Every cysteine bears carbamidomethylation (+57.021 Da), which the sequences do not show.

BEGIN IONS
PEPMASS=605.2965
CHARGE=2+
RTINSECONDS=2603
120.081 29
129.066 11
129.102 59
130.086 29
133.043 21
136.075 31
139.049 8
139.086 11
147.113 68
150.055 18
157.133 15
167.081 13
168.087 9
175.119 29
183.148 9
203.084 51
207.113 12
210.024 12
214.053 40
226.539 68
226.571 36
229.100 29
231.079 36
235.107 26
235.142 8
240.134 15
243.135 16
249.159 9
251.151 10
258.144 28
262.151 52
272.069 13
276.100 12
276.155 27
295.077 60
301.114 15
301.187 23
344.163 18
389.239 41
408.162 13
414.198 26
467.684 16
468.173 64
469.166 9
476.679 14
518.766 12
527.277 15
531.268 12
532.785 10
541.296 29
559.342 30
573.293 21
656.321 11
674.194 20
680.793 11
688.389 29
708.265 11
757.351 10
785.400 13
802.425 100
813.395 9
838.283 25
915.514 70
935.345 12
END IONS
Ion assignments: 147.11 [y(1)]; 276.16 [y(2)]; 389.24 [y(3)]; 559.34 [y(5)]; 688.39 [y(6)]; 802.43 [y(7)]; 915.51 [y(8)]; 295.08 [b(2)]; 408.16 [b(3)]; 708.27 [b(6)]; 129.10 [y(1)-18]; 130.09 [y(1)-17]; 258.14 [y(2)-18]; 785.40 [y(7)-17]; 231.08 [b(2)-64]; 344.16 [b(3)-64]; 757.35 [b(7)-64]; 573.29 [precursor-64^2+]; 301.11 [internal NEG]; 414.20 [internal INEG]
Top hit: M[Oxidation]M[Oxidation]INEGLLEK
Confidence in the match: 0.99
Mods: oxidation on M1 and oxidation on M2; Molecular formula: C50H88N12O18S2; Bonds covered: 8 of 9; Taxon: Fervidobacterium pennivorans; Neutral mass: 1208.578 Da

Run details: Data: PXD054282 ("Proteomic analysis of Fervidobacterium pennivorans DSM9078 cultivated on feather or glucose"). The analysed material came from Fervidobacterium pennivorans DSM 9078. The sample: strain: DSM 9078; genome: CP003260. The enzyme used for digestion was trypsin. Source instrument: Orbitrap Exploris 480.